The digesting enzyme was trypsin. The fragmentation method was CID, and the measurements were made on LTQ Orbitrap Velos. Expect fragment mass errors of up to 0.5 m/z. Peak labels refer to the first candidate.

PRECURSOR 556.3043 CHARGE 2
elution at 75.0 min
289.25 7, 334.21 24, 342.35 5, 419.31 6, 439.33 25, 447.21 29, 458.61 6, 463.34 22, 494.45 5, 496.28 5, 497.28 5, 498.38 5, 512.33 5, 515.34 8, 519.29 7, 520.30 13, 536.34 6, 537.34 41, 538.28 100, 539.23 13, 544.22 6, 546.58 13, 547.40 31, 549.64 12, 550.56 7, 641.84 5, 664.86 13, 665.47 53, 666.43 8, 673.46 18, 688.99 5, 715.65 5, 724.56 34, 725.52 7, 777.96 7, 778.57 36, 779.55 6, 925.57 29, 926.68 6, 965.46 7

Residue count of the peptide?
9 residues.

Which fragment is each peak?
y3 +YEK = 439.33, y5 +LI = 665.47, y6 +I = 778.57, y7 +F = 925.57, y7²⁺ = 463.34, b3 +DAF = 334.21, b4 +I = 447.21, b6 +LI = 673.46, b8 +YE = 965.46, a4 = 419.31, precursor-H2O²⁺ = 547.40, y5+i = 666.43, y6+i = 779.55, y7+i = 926.68

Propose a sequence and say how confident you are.
DAFILIYEK - secure

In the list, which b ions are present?
b3, b4, b6 and b8.